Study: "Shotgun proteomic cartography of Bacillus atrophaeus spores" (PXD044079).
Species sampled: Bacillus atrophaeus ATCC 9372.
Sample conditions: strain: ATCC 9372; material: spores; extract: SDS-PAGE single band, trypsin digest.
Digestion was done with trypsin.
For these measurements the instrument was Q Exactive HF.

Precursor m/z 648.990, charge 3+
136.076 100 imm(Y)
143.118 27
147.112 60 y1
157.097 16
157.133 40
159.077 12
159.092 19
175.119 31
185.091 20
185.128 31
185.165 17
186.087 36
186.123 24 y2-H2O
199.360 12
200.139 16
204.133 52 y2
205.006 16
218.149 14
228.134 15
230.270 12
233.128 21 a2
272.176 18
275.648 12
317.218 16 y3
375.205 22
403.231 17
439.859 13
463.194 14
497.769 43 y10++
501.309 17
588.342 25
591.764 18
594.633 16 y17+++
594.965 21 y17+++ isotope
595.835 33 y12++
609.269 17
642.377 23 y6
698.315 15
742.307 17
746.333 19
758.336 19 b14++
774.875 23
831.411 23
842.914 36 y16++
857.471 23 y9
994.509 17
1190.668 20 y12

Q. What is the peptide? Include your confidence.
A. YPSMFEPVHGSAPDIIGK (very strong, 99%)